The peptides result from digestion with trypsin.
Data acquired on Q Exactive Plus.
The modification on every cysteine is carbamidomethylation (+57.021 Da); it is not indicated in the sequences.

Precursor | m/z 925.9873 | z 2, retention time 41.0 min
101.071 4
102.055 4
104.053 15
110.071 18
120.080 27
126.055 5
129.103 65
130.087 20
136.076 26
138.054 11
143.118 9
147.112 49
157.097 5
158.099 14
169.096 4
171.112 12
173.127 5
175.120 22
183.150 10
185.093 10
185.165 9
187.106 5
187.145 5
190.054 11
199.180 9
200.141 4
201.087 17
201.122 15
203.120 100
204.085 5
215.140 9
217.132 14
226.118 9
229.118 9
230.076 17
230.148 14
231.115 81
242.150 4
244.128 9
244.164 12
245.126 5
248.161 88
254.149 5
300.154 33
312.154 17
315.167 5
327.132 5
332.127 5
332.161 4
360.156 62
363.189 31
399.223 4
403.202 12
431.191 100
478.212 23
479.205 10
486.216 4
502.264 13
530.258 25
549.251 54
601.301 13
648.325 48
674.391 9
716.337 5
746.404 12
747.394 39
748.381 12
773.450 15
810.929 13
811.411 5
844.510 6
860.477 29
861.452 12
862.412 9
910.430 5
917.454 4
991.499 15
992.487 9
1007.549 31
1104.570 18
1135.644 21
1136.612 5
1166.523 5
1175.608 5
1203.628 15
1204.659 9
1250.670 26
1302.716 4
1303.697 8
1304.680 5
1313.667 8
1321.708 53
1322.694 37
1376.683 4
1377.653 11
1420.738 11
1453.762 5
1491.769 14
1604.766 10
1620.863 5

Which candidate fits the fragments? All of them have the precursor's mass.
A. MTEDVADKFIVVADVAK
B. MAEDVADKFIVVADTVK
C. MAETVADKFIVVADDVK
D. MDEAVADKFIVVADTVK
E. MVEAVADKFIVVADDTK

Answer: E
Matched b and y ions: 2 for A, 4 for B, 4 for C, 3 for D and 25 for E.

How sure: high, 99%
Interpreted peaks: 431.19 b4, 203.12 a2, 248.16 y2, 231.12 b2, 129.10 y1-18, 360.16 b3, 549.25 y5, 1321.71 y12, 147.11 y1, 648.33 y6, 747.39 y7, 300.15 internal-VEA, 363.19 y3, 1007.55 y9, 860.48 y8, 120.08 imm F, 1250.67 y11, 530.26 b5, 478.21 y4, 1135.64 y10, 130.09 y1-17, 1104.57 b10, 201.09 internal-EA, 104.05 imm M, 991.50 b9, 201.12 internal-VE-28, 1203.63 b11, 230.15 y2-18, 810.93 y15(2+), 601.30 b6, 746.40 y14(2+), 171.11 internal-AV, 403.20 a4, 244.13 internal-DK, 143.12 internal-AV-28, 229.12 internal-VE, 1303.70 y12-18, 1620.86 y15, 1304.68 y12-17, 716.34 b7, 315.17 internal-ADK, 399.22 internal-VEAV, 1302.72 b12, 102.06 imm E, 332.16 a3, 242.15 internal-AVA, 917.45 parent-17(2+)